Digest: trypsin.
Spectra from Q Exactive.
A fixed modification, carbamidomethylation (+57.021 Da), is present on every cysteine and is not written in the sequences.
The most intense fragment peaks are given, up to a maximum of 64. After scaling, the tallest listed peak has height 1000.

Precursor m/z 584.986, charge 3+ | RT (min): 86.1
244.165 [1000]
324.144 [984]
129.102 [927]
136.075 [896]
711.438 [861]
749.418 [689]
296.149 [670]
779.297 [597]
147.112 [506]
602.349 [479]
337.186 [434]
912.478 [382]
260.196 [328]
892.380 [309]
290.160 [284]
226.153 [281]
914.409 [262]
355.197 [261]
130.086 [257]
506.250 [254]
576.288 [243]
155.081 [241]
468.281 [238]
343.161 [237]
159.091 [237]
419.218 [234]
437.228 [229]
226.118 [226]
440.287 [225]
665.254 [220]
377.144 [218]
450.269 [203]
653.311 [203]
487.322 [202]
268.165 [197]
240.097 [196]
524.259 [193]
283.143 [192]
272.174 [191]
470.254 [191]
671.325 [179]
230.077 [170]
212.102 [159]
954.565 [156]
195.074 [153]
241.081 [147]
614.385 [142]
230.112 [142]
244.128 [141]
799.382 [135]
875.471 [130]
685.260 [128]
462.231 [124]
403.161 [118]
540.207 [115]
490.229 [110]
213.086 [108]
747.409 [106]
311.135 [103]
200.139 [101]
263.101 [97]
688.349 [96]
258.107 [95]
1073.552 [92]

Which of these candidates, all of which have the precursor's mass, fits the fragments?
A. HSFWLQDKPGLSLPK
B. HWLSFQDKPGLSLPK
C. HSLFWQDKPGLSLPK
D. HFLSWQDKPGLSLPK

HWLSFQDKPGLSLPK (B). The matched b and y ions number 8 for A, 11 for B, 8 for C and 8 for D.

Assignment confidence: 99%
Annotation: 129.10 y1-H2O, 130.09 y1-NH3, 147.11 y1, 159.09 imm. W, 226.15 y2-H2O, 244.17 y2, 268.17 int(PGL), 296.15 a2, 324.14 b2, 355.20 int(PGLS), 419.22 b3-H2O, 437.23 b3, 468.28 int(PGLSL), 506.25 b4-H2O, 524.26 b4, 614.39 y6, 653.31 b5-H2O, 671.33 b5, 711.44 y7, 799.38 b6, 914.41 b7, 954.57 y9